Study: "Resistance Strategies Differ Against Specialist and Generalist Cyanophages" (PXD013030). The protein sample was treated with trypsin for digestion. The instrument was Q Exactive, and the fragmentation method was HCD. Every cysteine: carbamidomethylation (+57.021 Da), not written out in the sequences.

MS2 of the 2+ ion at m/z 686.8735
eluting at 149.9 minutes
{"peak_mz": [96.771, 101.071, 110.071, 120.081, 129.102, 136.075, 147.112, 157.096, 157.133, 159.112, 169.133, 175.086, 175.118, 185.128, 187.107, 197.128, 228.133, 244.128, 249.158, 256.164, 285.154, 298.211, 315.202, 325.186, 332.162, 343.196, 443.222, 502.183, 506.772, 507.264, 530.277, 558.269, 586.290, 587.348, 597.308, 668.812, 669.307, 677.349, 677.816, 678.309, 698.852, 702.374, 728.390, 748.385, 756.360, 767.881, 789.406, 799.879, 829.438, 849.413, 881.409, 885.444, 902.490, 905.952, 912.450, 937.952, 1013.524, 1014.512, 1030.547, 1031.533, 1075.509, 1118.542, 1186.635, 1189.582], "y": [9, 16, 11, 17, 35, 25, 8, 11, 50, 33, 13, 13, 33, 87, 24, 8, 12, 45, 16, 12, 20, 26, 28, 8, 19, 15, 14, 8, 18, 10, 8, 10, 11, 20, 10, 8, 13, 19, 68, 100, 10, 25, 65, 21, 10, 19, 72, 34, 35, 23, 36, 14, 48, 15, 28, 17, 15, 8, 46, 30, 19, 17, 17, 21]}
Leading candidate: SVGVQLSN[Deamidated]GELIR
Probability: 0.99
Mods: deamidation on N8
Chemical formula: C58H101N17O21
Calculated mass: 1371.7358 Da
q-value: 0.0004
Fragment matches:
immonium Q: 101.071
a(2): 159.112
y(1): 175.118
b(2): 187.107
b(3): 244.128
internal VGV: 256.164
internal GVQ: 285.154
a(4): 315.202
b(4)-18: 325.186
b(4): 343.196
y(9)-18(2+): 506.772
y(9)-17(2+): 507.264
y(5): 587.348
y(6): 702.374
y(7): 789.406
y(8): 902.490
y(9)-17: 1013.524
y(9): 1030.547
y(11): 1186.635